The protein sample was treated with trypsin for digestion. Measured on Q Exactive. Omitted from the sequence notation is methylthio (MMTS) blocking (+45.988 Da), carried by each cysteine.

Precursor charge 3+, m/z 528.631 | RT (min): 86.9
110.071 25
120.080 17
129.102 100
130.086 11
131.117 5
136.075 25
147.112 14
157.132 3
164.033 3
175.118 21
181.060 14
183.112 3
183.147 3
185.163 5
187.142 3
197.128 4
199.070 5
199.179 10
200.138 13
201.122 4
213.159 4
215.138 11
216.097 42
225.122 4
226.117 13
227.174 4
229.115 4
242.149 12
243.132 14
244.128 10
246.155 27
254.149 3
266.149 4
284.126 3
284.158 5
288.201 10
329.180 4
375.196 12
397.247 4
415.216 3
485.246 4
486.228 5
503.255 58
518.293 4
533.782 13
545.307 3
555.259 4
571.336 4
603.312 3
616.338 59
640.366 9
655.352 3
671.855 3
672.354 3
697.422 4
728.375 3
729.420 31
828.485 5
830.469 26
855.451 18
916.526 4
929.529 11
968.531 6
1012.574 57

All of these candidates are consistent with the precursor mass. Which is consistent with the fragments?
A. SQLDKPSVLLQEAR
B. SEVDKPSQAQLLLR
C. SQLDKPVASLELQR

The answer is A.

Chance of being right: 99%
Assigned peaks:
y1 175.118
y2 246.155
y3 375.196
y4 503.255
y5 616.338
y6 729.420
y7 828.485
y9 1012.574
b2 216.097
b3 329.180
b8 855.451
b9 968.531
y4-H2O 485.246
y4-NH3 486.228
b2-NH3 199.070
int(VL-CO) 185.163
int(LL-CO) 199.179
int(LD-CO) 201.122
int(VL) 213.159
int(LL) 227.174
int(LD) 229.115
int(QL) 242.149
int(DK) 244.128
int(PSV-H2O) 266.149
int(PSV) 284.158